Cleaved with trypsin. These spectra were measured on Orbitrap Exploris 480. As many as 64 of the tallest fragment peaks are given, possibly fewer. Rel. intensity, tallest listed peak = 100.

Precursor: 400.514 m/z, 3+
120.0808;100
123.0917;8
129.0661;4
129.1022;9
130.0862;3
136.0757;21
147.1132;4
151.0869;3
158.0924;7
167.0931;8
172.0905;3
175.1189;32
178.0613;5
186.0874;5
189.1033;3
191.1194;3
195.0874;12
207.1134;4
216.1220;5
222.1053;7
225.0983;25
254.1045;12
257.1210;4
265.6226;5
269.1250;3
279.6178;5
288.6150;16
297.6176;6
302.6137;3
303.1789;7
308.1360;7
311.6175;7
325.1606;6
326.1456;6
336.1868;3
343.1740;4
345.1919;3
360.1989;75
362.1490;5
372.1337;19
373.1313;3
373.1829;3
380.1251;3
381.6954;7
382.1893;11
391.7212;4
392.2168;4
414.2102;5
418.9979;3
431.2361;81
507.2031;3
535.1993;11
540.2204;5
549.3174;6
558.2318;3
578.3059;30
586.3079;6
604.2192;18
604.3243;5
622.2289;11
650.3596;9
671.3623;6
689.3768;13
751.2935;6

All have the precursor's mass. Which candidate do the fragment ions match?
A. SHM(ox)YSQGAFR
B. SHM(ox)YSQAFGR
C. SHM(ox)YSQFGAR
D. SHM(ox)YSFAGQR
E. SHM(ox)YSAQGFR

Answer D: SHM(ox)YSFAGQR.

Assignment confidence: very high
Explained peaks: 120.08 is imm(F), 129.07 is AG internal, 136.08 is imm(Y), 158.09 is y1-NH3, 172.09 is y3-NH3 2+, 175.12 is y1, 186.09 is GQ internal, 216.12 is y4 2+, 225.10 is b2, 302.61 is b5-H2O 2+, 303.18 is y2, 308.14 is b3-CH4SO, 311.62 is b5 2+, 343.17 is y3-NH3, 360.20 is y3, 372.13 is b3, 414.21 is y4-NH3, 431.24 is y4, 507.20 is a4, 535.20 is b4, 558.23 is b5-CH4SO, 578.31 is y5, 604.22 is b5-H2O, 622.23 is b5, 751.29 is b6-H2O